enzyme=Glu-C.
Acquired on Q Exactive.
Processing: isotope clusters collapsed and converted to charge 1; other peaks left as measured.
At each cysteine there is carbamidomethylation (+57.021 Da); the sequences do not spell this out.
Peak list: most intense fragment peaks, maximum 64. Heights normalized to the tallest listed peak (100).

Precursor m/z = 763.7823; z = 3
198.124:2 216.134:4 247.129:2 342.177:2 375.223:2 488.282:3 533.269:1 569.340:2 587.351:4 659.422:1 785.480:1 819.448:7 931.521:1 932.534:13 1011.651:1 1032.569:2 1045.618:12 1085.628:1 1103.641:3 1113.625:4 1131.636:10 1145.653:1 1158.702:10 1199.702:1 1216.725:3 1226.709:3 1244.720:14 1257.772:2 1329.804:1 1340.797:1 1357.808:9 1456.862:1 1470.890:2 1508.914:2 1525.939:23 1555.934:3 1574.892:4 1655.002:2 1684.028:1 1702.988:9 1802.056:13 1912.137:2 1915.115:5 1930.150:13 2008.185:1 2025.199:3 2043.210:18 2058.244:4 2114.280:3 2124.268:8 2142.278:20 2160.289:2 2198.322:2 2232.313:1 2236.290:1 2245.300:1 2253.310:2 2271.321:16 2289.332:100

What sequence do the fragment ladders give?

For the precursor at m/z 763.7823 in charge state 3+, the neutral mass is 2288.325 Da.

y ions, from the C-terminus, starting at water plus a proton (19.018):
y2 247.129: +228.111 = perhaps D + L/I, or E + V, or M + P (order unknown)
y3 375.223: +128.094 = K
y5 659.422: +284.199 = perhaps K + R (order unknown)
y6 819.448: +160.026 = C(+57.02)
y7 932.534: +113.086 = L/I
y8 1045.618: +113.084 = L/I
y9 1158.702: +113.084 = L/I
y10 1257.772: +99.070 = V
y(n) 1574.892: +317.120 = perhaps M + W (order unknown)
y(n) 1702.988: +128.096 = K
y(n) 1802.056: +99.068 = V
y(n) 1930.150: +128.094 = K
y(n) 2058.244: +128.094 = K
y(n) 2232.313: +174.069 = perhaps S + S
Difference between MH+ and the last y ion: 57.02 = G

Stepping through the b ions from the N-terminus, beginning from a proton (1.007):
b(n) 488.282: +487.275 = a gap, not read here
b(n) 587.351: +99.069 = V
b(n) 931.521: +344.170 = a gap, not read here
b(n) 1032.569: +101.048 = T
b(n) 1131.636: +99.067 = V
b(n) 1244.720: +113.084 = L/I
b(n) 1357.808: +113.088 = L/I
b(n) 1470.890: +113.082 = L/I
b(n) 1915.115: +444.225 = a gap, not read here
b(n) 2043.210: +128.095 = K
b(n) 2142.278: +99.068 = V
Whole peptide (MH+, less water) minus the last b ion: 129.04 = E

Between the cleavages of b 931.521 and y 1574.892, by the precursor mass: 216.07 = perhaps D + T, or E + S (order unknown)

Sequence with mass gaps: G[174.069 Da]KKVK[216.07 Da]TVLLLC[284.199 Da]KVE. Read L as L or I.

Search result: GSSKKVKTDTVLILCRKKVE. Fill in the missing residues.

SS weighs 174.064, for the gap of 174.069.
TD weighs 216.075, for the gap of 216.07.
RK weighs 284.196, for the gap of 284.199.
The peptide's calculated mass is 2288.325 Da.

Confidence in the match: 0.99
Annotation: {"y2": 247.129, "y3": 375.223, "y5": 659.422, "y6": 819.448, "y7": 932.534, "y8": 1045.618, "y9": 1158.702, "y10": 1257.772, "y13": 1574.892, "y14": 1702.988, "y15": 1802.056, "y16": 1930.150, "y17": 2058.244, "y19": 2232.313, "b5": 488.282, "b6": 587.351, "b9": 931.521, "b10": 1032.569, "b11": 1131.636, "b12": 1244.720, "b13": 1357.808, "b14": 1470.890, "b17": 1915.115, "b18": 2043.210, "b19": 2142.278, "y16-H2O": 1912.137, "b4-H2O": 342.177, "b6-H2O": 569.340, "b11-H2O": 1113.625, "b12-H2O": 1226.709, "b18-H2O": 2025.199, "b19-H2O": 2124.268, "a11": 1103.641, "a12": 1216.725, "a13": 1329.804, "a19": 2114.280, "parent": 2289.332, "int SK-H2O": 198.124, "int SK": 216.134}